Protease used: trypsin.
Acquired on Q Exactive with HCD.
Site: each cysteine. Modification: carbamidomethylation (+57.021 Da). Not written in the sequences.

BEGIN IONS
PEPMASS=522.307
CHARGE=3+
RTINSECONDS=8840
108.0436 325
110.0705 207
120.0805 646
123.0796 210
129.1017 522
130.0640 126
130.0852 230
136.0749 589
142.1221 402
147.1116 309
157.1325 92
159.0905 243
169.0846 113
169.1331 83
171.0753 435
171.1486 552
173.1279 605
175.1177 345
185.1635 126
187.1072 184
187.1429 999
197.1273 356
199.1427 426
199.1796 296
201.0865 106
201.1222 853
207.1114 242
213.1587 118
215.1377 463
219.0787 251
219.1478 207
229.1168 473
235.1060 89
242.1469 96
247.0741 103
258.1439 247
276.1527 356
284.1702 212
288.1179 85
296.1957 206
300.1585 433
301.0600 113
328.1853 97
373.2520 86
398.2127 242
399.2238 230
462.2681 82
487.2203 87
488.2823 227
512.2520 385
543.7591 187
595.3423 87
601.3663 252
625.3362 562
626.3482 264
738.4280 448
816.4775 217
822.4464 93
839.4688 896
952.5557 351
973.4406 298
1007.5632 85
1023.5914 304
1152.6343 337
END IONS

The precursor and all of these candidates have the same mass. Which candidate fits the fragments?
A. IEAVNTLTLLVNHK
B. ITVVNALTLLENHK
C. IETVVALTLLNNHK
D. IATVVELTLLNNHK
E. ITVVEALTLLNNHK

Answer E: ITVVEALTLLNNHK. b and y ions matched in the spectrum: 3 for A, 6 for B, 9 for C, 8 for D and 12 for E.

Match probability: 99%
Ion assignments:
H immonium	110.07
y1-H2O	129.10
y1-NH3	130.09
y1	147.11
a2	187.14
b2-H2O	197.13
b2	215.14
y2	284.17
b3-H2O	296.20
internal VVE	328.19
y3	398.21
internal VVEA	399.22
y4	512.25
b6-H2O	595.34
y5	625.34
y11++	626.35
y6	738.43
y7-NH3	822.45
y7	839.47
y8	952.56
y9	1023.59
y10	1152.63